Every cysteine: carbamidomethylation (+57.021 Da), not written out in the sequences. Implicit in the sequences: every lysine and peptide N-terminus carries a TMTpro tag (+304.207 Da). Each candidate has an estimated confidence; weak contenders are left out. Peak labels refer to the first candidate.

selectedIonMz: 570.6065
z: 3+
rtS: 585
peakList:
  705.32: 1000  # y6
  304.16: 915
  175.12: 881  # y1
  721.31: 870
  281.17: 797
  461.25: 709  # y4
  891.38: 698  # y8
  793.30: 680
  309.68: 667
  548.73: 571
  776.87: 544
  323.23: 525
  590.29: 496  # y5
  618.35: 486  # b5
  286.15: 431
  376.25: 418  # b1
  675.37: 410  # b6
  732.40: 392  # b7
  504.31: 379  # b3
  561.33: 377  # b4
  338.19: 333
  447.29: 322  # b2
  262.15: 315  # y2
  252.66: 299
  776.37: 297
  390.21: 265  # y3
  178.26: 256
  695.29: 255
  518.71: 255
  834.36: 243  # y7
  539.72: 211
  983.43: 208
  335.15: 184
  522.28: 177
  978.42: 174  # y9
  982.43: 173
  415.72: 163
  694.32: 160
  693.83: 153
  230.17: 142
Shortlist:
1. AAGGGGGSGEDEAQSR, 99%
Modified residues: only the fixed ones | Elemental formula: C60[13C]7H109N21[15N]2O29 | Matched intensity: 45% | Bonds covered: 15 of 15 | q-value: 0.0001 | From protein: Golgi phosphoprotein 3 (Golph3, Q9CRA5) | Location: 28-43 | Species: Mus musculus | Residues whose order the peaks leave open: none

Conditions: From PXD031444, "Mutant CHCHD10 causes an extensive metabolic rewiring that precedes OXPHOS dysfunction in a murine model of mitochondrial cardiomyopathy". The sample was taken from Mus musculus. Cleaved with trypsin. The instrument was Orbitrap Fusion Lumos, and the fragmentation method was HCD.